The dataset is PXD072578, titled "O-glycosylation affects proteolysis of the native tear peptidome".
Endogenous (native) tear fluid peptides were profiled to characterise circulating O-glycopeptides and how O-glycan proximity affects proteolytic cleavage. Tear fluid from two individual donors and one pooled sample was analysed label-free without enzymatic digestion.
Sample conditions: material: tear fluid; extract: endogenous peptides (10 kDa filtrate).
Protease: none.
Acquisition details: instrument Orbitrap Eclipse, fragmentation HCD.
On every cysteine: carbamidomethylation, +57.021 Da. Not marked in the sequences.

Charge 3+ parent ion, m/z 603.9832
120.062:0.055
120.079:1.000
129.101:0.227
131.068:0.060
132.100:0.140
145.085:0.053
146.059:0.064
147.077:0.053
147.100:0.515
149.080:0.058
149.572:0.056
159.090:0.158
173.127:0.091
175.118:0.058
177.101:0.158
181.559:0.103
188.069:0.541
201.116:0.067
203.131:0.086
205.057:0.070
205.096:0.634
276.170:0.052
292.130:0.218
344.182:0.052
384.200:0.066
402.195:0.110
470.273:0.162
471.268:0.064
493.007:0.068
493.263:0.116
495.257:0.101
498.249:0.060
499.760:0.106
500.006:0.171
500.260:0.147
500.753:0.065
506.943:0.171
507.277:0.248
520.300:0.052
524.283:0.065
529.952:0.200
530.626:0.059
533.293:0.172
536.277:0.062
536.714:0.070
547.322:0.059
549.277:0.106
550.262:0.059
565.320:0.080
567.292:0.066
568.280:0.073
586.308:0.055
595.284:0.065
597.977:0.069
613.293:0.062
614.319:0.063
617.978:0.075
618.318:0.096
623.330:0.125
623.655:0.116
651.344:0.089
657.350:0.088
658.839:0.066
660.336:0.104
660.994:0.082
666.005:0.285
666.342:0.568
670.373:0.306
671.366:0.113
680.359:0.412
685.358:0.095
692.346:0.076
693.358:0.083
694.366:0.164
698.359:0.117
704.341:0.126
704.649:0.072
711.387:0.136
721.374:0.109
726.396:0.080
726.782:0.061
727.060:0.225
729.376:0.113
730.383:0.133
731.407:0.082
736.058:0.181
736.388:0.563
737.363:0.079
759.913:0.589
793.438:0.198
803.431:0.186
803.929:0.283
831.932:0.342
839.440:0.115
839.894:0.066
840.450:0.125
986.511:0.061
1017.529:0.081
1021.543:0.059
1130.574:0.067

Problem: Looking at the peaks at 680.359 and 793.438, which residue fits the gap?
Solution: The interval measures 113.079 and matches leucine or isoleucine (L/I), residue mass 113.084.

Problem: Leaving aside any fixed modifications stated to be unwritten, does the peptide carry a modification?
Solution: None to report.

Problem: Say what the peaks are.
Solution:
ion	m/z
y1 +I	132.10
y5	533.29
y6 +F	680.36
y7 +L	793.44
y9 +DL	1021.54
y13^2	711.39
y14^2 +P	759.91
y14^3	506.94
y15^2 +S	803.43
y16^2 +G	831.93
b2 +FG	205.10
b3 +S	292.13
b11	1130.57
b13-H2O^2	694.37
a2	177.10
precursor-H2O^3	597.98
int(KDSA)	402.20
int(PSGQKD)	613.29
imm. F	120.08
y14^3+i	507.28
y15^2+i	803.93

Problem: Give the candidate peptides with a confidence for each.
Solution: FGSPSGQKDLLFKDSAI
Certainty: confident
Other candidates: nothing close